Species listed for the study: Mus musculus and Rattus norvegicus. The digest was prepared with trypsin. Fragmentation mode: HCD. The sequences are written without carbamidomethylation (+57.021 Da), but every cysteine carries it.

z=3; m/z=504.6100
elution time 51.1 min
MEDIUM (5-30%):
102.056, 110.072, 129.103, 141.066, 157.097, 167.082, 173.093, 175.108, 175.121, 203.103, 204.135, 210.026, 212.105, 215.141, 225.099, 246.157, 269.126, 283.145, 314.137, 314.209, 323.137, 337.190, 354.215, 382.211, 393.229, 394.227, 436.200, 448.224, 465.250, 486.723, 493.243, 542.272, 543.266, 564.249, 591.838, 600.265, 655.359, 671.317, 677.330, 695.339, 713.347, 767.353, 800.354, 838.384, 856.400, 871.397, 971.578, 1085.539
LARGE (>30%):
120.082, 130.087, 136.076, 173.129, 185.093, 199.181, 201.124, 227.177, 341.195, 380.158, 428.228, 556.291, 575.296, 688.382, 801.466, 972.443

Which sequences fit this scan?
SLLLLTAEEHTER (99%)

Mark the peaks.
Imm-E 102.056, Imm-H 110.072, a2 173.129, y1 175.121, b2 201.124, b3 314.209, y7^2+ 436.200, y8^2+ 486.723, y4 542.272, y9^2+ 543.266, y5 671.317, y6 800.354, y7 871.397, y8 972.443, y9 1085.539
Probably co-isolated: EIGHGSFGAVYFAR, 3+, precursor 504.26. Ions: y2 246.157, y3 393.229, y4 556.291, y5 655.359, b9 856.400